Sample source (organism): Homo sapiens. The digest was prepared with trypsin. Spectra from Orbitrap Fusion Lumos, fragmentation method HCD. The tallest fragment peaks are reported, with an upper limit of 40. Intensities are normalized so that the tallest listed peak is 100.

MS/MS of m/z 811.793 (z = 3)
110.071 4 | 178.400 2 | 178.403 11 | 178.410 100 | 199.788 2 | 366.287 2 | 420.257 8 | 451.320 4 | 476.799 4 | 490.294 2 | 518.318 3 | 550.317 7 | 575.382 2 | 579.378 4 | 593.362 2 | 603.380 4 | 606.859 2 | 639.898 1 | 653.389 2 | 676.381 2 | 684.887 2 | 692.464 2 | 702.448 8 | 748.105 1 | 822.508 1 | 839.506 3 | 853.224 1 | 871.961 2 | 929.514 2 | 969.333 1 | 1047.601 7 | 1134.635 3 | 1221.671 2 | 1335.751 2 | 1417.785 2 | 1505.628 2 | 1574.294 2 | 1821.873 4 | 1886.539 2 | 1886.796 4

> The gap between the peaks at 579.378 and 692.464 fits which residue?
The residue matching the gap of 113.086 is leucine or isoleucine (L/I), residue mass 113.084.

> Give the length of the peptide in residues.
Residue count: 16.

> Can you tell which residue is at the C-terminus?
Lysine, symbol K.

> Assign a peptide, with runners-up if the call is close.
(+304.21)-ANIVHLM(+15.99)LSSPEQ(+0.98)IQK(+304.21)
Confidence: 95%

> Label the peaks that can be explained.
  110.071 immonium H
  420.257 b5++
  451.320 y1
  476.799 b6++
  490.294 b2
  550.317 b7++
  575.382 a3
  579.378 y2
  603.380 b3
  606.859 b8++
  684.887 b10-H2O++
  692.464 y3
  702.448 b4
  839.506 b5
  1047.601 y6
  1134.635 y7
  1221.671 y8
  1417.785 y10-CH4SO

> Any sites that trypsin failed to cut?
No missed sites.